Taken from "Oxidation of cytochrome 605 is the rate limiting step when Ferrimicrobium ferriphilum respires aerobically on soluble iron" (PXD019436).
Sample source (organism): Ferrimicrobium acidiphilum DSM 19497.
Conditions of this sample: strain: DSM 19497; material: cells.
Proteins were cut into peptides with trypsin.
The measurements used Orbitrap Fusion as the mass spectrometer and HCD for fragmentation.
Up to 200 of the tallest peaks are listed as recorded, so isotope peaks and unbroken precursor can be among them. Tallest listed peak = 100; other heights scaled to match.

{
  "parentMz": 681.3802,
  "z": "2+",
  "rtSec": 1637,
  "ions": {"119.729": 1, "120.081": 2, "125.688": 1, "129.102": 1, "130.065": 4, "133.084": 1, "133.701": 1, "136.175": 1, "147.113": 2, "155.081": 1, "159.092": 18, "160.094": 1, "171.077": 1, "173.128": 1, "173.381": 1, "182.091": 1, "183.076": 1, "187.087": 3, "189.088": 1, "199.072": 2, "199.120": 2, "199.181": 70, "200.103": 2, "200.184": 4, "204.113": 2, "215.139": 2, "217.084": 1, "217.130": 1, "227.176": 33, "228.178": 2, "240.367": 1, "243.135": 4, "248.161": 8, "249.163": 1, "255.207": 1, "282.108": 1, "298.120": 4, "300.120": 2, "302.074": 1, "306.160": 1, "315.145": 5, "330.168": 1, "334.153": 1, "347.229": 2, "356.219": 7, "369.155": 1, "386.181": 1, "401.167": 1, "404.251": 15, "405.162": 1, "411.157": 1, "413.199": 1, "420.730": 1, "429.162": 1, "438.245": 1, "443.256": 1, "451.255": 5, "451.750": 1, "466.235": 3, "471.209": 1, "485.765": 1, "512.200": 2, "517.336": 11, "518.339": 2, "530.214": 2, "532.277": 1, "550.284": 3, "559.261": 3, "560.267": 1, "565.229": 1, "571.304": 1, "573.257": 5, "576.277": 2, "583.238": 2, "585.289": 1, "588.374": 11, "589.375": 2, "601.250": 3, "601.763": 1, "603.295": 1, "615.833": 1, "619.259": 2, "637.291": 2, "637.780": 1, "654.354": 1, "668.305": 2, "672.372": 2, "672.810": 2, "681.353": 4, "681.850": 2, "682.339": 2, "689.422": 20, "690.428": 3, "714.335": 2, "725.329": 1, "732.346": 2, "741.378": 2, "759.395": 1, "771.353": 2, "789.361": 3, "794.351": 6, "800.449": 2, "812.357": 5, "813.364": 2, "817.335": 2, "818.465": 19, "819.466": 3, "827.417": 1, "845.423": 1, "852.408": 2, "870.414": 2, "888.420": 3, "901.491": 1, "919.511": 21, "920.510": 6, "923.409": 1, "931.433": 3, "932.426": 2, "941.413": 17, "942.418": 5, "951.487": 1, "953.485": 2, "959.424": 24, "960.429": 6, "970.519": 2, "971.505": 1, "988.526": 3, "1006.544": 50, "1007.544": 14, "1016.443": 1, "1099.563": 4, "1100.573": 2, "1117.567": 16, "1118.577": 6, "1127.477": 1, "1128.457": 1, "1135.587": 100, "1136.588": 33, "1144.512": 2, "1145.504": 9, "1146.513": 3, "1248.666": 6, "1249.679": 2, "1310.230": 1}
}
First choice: LIESTETALGVTK
Estimated probability: 0.99
Molecular formula: C59H104N14O22 | Calculated monoisotopic mass: 1360.7450 Da | Precursor mass error: +0.7 ppm | Matched intensity: 67% | Bonds covered: 12 of 12 | Protein's organism: Ferrimicrobium acidiphilum
Peak assignments: y1-H2O (129.10); y1 (147.11); internal ST-H2O (171.08); internal ST (189.09); internal ES-H2O (199.07); a2 (199.18); a2 isotope (200.18); internal IE-CO (215.14); internal ES (217.08); b2 (227.18); b2 isotope (228.18); internal IE (243.14); y2 (248.16); y2 isotope (249.16); internal IES (330.17); y3 (347.23); b3 (356.22); y4 (404.25); b4 (443.26); y9-H2O 2+ (451.26); y9-NH3 2+ (451.75); y5 (517.34); y5 isotope (518.34); y6 (588.37); y6 isotope (589.38); y12-H2O 2+ (615.83); parent-H2O 2+ (672.37); y7 (689.42); y7 isotope (690.43); y8-H2O (800.45); y8 (818.47); y8 isotope (819.47); b8-H2O (827.42); b8 (845.42); y9 (919.51); y9 isotope (920.51); y10-H2O (988.53); y10 (1006.54); y10 isotope (1007.54); y11-H2O (1117.57); y11-H2O isotope (1118.58); y11 (1135.59); y11 isotope (1136.59); y12 (1248.67); y12 isotope (1249.68)